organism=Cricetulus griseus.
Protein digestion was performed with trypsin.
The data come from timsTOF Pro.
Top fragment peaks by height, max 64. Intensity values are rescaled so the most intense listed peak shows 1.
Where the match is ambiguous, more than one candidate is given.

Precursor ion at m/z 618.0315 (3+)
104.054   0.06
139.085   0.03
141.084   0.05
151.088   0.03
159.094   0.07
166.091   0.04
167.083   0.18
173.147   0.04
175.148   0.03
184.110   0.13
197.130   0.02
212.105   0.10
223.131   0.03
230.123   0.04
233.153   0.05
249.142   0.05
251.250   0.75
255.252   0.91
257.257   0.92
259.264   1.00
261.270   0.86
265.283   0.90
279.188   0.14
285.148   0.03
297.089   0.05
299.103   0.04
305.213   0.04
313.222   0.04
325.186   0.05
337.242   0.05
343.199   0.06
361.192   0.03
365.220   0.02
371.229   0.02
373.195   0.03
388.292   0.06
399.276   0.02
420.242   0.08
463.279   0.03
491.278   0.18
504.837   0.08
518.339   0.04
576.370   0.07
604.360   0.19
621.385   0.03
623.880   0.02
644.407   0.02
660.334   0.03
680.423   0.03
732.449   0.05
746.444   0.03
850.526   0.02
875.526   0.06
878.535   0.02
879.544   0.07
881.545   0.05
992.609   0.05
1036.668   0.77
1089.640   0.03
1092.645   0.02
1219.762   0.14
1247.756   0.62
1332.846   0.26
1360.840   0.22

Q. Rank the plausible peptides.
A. [TMTpro]-DAIK[TMTpro]PNLMQTL
Probability: 99%

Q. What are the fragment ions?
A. Imm-M (104.054), y2+ (233.153), cleaved tag (305.213), internal-PNL (325.186), y3-H2O+ (343.199), b1+ (420.242), a2+ (463.279), b2+ (491.278), a3+ (576.370), b3+ (604.360), internal-K[TMTpro]PN (644.407), b8++ (746.444), b4+ (1036.668), a6+ (1219.762), b6+ (1247.756), a7+ (1332.846), b7+ (1360.840)

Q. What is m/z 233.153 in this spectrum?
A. m/z: 233.153 | Ion: y2+ | Description: the last 2 residues (TL), charge 1+

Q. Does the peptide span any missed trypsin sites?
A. None.